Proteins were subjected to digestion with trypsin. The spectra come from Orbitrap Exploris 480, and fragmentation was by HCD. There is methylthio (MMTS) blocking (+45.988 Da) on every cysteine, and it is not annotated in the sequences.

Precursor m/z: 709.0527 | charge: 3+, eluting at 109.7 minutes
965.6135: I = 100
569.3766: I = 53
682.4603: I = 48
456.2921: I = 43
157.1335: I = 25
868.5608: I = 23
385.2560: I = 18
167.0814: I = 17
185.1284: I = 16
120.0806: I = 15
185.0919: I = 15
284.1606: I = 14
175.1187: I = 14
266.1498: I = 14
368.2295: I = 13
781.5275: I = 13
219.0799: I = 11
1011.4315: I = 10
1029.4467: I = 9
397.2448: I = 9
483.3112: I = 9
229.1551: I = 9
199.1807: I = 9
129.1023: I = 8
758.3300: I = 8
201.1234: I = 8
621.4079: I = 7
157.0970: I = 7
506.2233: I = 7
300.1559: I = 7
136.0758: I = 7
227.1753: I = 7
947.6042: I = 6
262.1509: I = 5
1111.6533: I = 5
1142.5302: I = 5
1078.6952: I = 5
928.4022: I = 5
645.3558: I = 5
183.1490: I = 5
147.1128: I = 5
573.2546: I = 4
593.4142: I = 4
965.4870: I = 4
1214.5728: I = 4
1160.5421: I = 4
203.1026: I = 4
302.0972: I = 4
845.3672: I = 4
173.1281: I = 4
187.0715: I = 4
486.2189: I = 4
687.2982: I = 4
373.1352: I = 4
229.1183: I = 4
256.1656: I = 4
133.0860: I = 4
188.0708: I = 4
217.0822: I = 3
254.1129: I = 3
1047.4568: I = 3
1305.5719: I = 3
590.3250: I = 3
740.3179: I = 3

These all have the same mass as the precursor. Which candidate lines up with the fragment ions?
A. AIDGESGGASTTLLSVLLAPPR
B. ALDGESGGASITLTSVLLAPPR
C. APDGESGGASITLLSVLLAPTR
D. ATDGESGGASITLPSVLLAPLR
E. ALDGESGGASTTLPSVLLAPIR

Answer: E
Matched b and y ions: 13 for A, 8 for B, 2 for C, 12 for D and 19 for E.

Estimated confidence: high
Assignments: 965.6135 (y9), 569.3766 (y5), 682.4603 (y6), 456.2921 (y4), 157.1335 (a2), 868.5608 (y8), 385.2560 (y3), 167.0814 (PS-H2O internal), 185.1284 (b2), 185.0919 (PS internal), 284.1606 (PSV internal), 175.1187 (y1), 266.1498 (PSV-H2O internal), 368.2295 (y3-NH3), 781.5275 (y7), 1029.4467 (b12-H2O), 397.2448 (LPSV internal), 483.3112 (y9++), 199.1807 (LL-CO internal), 758.3300 (b9), 201.1234 (LD-CO internal), 157.0970 (PS-CO internal), 300.1559 (b3), 227.1753 (LL internal), 947.6042 (y9-H2O), 1142.5302 (b13-H2O), 1078.6952 (y10), 928.4022 (b11-H2O), 573.2546 (b6), 1160.5421 (b13), 203.1026 (TT internal), 302.0972 (DGE internal), 845.3672 (b10), 187.0715 (GE internal), 486.2189 (b5), 687.2982 (b8), 229.1183 (LD internal), 217.0822 (ES internal), 1047.4568 (b12), 740.3179 (b9-H2O)